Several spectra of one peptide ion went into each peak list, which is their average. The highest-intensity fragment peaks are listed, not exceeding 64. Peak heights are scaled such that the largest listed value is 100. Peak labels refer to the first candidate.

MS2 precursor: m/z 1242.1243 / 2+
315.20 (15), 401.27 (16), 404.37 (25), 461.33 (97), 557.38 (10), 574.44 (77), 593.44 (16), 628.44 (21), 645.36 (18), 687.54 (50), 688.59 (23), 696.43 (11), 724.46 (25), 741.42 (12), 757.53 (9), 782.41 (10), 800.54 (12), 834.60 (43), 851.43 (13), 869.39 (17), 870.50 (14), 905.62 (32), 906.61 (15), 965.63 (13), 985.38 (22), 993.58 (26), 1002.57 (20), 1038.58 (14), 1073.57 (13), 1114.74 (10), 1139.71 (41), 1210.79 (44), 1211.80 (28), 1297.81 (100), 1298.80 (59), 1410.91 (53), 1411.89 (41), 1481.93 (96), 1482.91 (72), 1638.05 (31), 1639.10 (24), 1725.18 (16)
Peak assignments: y3-H2O (315.20), b5 (401.27), y4 (404.37), y5 (461.33), y6-NH3 (557.38), y6 (574.44), b7-NH3 (628.44), b7 (645.36), y7 (687.54), y7 13C (688.59), b8-H2O (741.42), y8 (834.60), y9 (905.62), y9 13C (906.61), b11-NH3 (985.38), b11 (1002.57), b12 (1073.57), y11 (1139.71), y12 (1210.79), y12 13C (1211.80), y13 (1297.81), y13 13C (1298.80), y14 (1410.91), y14 13C (1411.89), y15 (1481.93), y15 13C (1482.91), y17 (1638.05), y17 13C (1639.10), y18 (1725.18)
Best match: NAGSAEDNSGVALSAFSAFLLGAVSK (very high, 99%)
Modifications: none
Calculated monoisotopic mass: 2482.2340 Da
Intensity explained: 85%
Order not shown by the fragments: N1-A5, E6-D7, G10-V11, F16-S17, A23-K26

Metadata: The sample comes from Zea mays. The fragmentation method was HCD. Fragment m/z values are accurate only to about 0.5.